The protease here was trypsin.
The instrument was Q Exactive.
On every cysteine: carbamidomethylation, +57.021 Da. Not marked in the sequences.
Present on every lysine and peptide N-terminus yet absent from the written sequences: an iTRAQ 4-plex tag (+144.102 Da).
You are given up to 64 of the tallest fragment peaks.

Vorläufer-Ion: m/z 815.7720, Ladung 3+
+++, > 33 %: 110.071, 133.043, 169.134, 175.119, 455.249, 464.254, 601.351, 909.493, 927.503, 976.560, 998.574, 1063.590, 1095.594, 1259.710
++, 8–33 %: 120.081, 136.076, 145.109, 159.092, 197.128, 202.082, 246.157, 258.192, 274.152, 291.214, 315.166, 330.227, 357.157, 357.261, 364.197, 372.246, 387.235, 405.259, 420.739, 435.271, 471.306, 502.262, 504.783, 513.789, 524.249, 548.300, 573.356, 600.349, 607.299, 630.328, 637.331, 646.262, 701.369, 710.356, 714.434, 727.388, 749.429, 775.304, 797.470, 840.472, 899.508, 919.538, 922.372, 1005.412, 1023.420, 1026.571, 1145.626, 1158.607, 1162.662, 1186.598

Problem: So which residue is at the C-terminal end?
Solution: R (arginine).

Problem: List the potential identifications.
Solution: ARPEELSVCPVSGGLSNLLFR, probability 99%

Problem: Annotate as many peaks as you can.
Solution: 175.12: y1 | 435.27: y3 | 749.43: y6 | 919.54: y8 | 976.56: y9 | 1063.59: y10 | 1162.66: y11 | 1259.71: y12 | 372.25: b2 | 727.39: b5 | 364.20: b5++ | 840.47: b6 | 420.74: b6++ | 927.50: b7 | 464.25: b7++ | 1026.57: b8 | 513.79: b8++ | 1186.60: b9 | 1145.63: y11-NH3 | 701.37: y13-H2O++ | 710.36: b5-NH3 | 909.49: b7-H2O | 455.25: b7-H2O++ | 504.78: b8-H2O++ | 899.51: a7 | 998.57: a8 | 1158.61: a9 | 169.13: internal PV-CO | 197.13: internal PV | 202.08: internal SN | 315.17: internal LSN | 357.16: internal VCP | 120.08: Imm-F | 133.04: Imm-C(cam) | 145.11: intact tag

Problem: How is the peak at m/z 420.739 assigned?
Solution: m/z 420.739 corresponds to b6++, i.e. the first 6 residues (ARPEEL), charge 2+.

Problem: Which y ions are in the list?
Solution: y1, y3, y6, y8, y9, y10, y11 and y12.

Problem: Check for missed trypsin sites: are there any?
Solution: There are none.

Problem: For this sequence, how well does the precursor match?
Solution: Since the calculated m/z is 815.7729, the error works out to -1.1 ppm.